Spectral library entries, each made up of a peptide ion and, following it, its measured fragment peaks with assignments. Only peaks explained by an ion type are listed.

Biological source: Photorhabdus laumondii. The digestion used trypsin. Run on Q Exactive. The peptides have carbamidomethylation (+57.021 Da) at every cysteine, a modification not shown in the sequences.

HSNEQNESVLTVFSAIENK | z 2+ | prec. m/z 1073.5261
225.0984 = 501 b2+
244.1293 = 112 y2-NH3+
261.1559 = 598 y2+
339.1407 = 101 b3+
372.1885 = 293 y3-H2O+
390.1982 = 427 y3+
468.1834 = 258 b4+
503.2830 = 356 y4+
504.2109 = 77 b9-H2O++
569.7614 = 82 b10++
574.3201 = 252 y5+
596.2418 = 245 b5+
611.2773 = 271 b11-H2O++
620.2835 = 185 b11++
660.8132 = 547 b12-H2O++
661.3489 = 541 y6+
710.2869 = 189 b6+
743.3536 = 78 b13++
777.8649 = 67 b14-H2O++
808.4203 = 781 y7+
822.2952 = 67 b7-NH3+
839.3279 = 337 b7+
907.4891 = 267 y8+
908.5044 = 82 y8+ iso1
926.3594 = 187 b8+
997.4351 = 87 a9+
1007.4158 = 216 b9-H2O+
1025.4285 = 457 b9+
1064.5227 = 688 parent-H2O++
1065.0176 = 999 parent-NH3++
1138.5125 = 497 b10+
1220.6901 = 136 y11+
1239.5609 = 275 b11+
1307.7218 = 276 y12+
1320.6207 = 297 b12-H2O+
1338.6287 = 427 b12+
1436.7574 = 126 y13+
1485.6968 = 283 b13+
1550.8115 = 189 y14+
1554.7310 = 68 b14-H2O+
1572.7323 = 122 b14+
1625.7592 = 119 b15-H2O+
1643.7689 = 208 b15+
1678.8768 = 83 y15+
1756.8534 = 221 b16+
1807.9147 = 103 y16+
1885.9004 = 192 b17+
1921.9673 = 207 y17+
2008.9868 = 118 y18+
Certainty: near certain, 99%

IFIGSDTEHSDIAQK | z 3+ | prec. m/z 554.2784
120.0812 = 684 immonium F
129.1025 = 210 y1-H2O+
130.0864 = 104 y1-NH3+
147.1131 = 180 y1+
171.1133 = 51 internal IG
233.1652 = 999 a2+
257.1604 = 62 y2-H2O+
258.1451 = 136 y2-NH3+
261.1601 = 432 b2+
275.1713 = 93 y2+
298.1399 = 113 internal SDI-H2O
316.1503 = 61 internal SDI
346.2091 = 115 y3+
459.2941 = 104 y4+
514.7574 = 50 y9++
563.2602 = 42 y10-H2O++
572.2685 = 62 y10++
615.7849 = 107 y11++
633.3230 = 68 b6+
635.2889 = 79 y12-H2O++
644.2947 = 588 y12++
661.3520 = 121 y6+
691.8314 = 49 y13-H2O++
692.3293 = 75 y13-NH3++
700.8373 = 485 y13++
774.3712 = 124 y14++
798.4172 = 134 y7+
927.4533 = 44 y8+
1028.4974 = 68 y9+
1126.5043 = 97 y10-NH3+
1143.5281 = 58 y10+
1287.5829 = 123 y12+
Certainty: near certain, 99%

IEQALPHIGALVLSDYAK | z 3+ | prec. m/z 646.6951
136.0760 = 144 immonium Y
147.1131 = 163 y1+
172.1082 = 62 internal QA-CO
200.1032 = 143 internal QA
207.1251 = 124 internal PH-CO
215.1393 = 999 a2+
218.1508 = 149 y2+
235.1193 = 595 internal PH
240.0977 = 161 internal EQ-H2O
242.1497 = 52 internal IGA
243.1341 = 585 b2+
251.1506 = 82 internal HI
258.1085 = 97 internal EQ
311.1349 = 206 internal EQA-H2O
313.1873 = 166 internal QAL
329.1464 = 175 internal EQA
348.2039 = 150 internal LPH
371.1926 = 131 b3+
381.2129 = 247 y3+
442.2267 = 89 b4+
476.2628 = 88 internal PHIGA
496.2403 = 104 y4+
583.2728 = 310 y5+
589.3479 = 104 internal PHIGAL
643.8600 = 277 y12++
692.3857 = 880 y13++
696.3570 = 455 y6+
748.9288 = 111 y14++
771.4143 = 114 b7-H2O+
784.4469 = 149 y15++
789.4264 = 74 b7+
795.4260 = 306 y7+
839.4704 = 187 y16-H2O++
839.9655 = 537 y16-NH3++
848.4755 = 146 y16++
884.5073 = 95 b8-H2O+
903.9907 = 100 y17-H2O++
904.4937 = 142 y17-H2O++ iso1
908.5086 = 132 y8+
912.9978 = 186 y17++
979.5468 = 95 y9+
1012.5508 = 46 b10-H2O+
1030.5743 = 59 b10+
1036.5680 = 827 y10+
1149.6519 = 394 y11+
1286.7083 = 108 y12+
1383.7643 = 474 y13+
Certainty: near certain, 99%

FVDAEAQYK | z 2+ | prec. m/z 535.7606
84.0451 = 21 immonium E-H2O
84.0815 = 37 immonium K-NH3
101.0715 = 39 immonium Q
102.0555 = 19 immonium E
120.0811 = 999 immonium F
129.1026 = 53 y1-H2O+
130.0865 = 31 y1-NH3+
136.0759 = 55 immonium Y
147.1130 = 48 y1+
159.0762 = 22 internal DA-CO
187.0717 = 40 internal DA
200.1030 = 29 internal AQ
201.0875 = 27 internal AE
215.1024 = 19 internal VD
219.1494 = 866 a2+
247.1443 = 149 b2+
272.1257 = 11 internal AEA
310.1765 = 108 y2+
311.1352 = 11 internal EAQ-H2O
316.1141 = 81 internal DAE
329.1461 = 21 internal EAQ
362.1715 = 53 b3+
363.1696 = 16 internal AQY
387.1509 = 88 internal DAEA
400.1840 = 12 internal AEAQ
404.1785 = 24 y7-NH3++
420.2252 = 27 y3-H2O+
421.2086 = 41 y3-NH3+
438.2344 = 46 y3+
509.2723 = 96 y4+
620.3044 = 11 y5-H2O+
638.3154 = 58 y5+
709.3524 = 112 y6+
806.3684 = 11 y7-H2O+
807.3538 = 25 y7-NH3+
824.3786 = 515 y7+
923.4490 = 69 y8+
Certainty: near certain, 99%

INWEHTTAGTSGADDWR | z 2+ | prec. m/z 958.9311
159.0918 = 153 immonium W
175.1192 = 85 y1+
228.1345 = 171 b2+
239.1138 = 62 internal HT
267.1086 = 45 internal EH
301.1307 = 27 internal NW
316.1296 = 43 internal WE
361.1985 = 999 y2+
414.2134 = 111 b3+
430.1718 = 32 internal NWE
453.1880 = 39 internal WEH
476.2257 = 135 y3+
526.2304 = 26 b4-NH3+
543.2574 = 73 b4+
567.2299 = 26 internal NWEH
591.2527 = 27 y4+
652.3207 = 118 a5+
678.8005 = 115 y13-H2O++
680.3157 = 176 b5+
687.8054 = 190 y13++
719.3110 = 60 y6+
743.3229 = 37 y14-H2O++
752.3276 = 46 y14++
763.3527 = 56 b6-H2O+
781.3633 = 151 b6+
806.3431 = 89 y7+
836.3632 = 31 y15-H2O++
836.8605 = 52 y15-NH3++
845.3660 = 118 y15++
864.4002 = 62 b7-H2O+
882.4109 = 60 b7+
893.3828 = 25 y16-H2O++
893.8824 = 37 y16-NH3++
902.3898 = 80 y16++
907.3903 = 61 y8+
935.4376 = 65 b8-H2O+
949.9255 = 244 parent-H2O++
950.4260 = 328 parent-NH3++
953.4462 = 71 b8+
964.4123 = 298 y9+
1010.4692 = 28 b9+
1035.4496 = 232 y10+
1136.4977 = 343 y11+
1219.5375 = 30 y12-H2O+
1237.5461 = 386 y12+
1356.5999 = 27 y13-H2O+
1374.6060 = 227 y13+
1441.6365 = 30 b14+
1503.6462 = 70 y14+
1538.6475 = 32 b15-H2O+
1556.6641 = 140 b15+
1689.7235 = 24 y15+
Certainty: near certain, 99%

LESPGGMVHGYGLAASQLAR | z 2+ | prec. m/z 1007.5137
175.1190 = 166 y1+
215.1392 = 54 a2+
243.1337 = 106 b2+
246.1562 = 56 y2+
330.1657 = 64 b3+
343.1426 = 81 internal PGGM
442.2120 = 102 internal PGGMV
574.3306 = 96 y5+
579.2714 = 73 internal PGGMVH
622.3311 = 166 y12++
645.3688 = 111 y6+
671.8617 = 46 y13++
716.4062 = 152 y7+
753.3594 = 44 b8-H2O+
765.8959 = 70 y15++
766.3969 = 73 y15++ iso1
771.3694 = 148 b8+
794.4064 = 70 y16++
829.4934 = 52 y8+
842.9329 = 999 y17++
877.4465 = 90 y18-H2O++
880.4357 = 84 a9+
886.4514 = 661 y18++
908.4302 = 253 b9+
950.9706 = 58 y19++
951.4718 = 76 y19++ iso1
965.4506 = 84 b10+
998.5126 = 147 parent-H2O++
999.0040 = 274 parent-NH3++
1049.5742 = 170 y10+
1100.5134 = 42 a11+
1106.5956 = 742 y11+
1128.5066 = 126 b11+
1243.6550 = 664 y12+
1298.6206 = 50 b13+
1342.7224 = 208 y13+
1587.8103 = 58 y16+
1684.8571 = 55 y17+
Certainty: near certain, 99%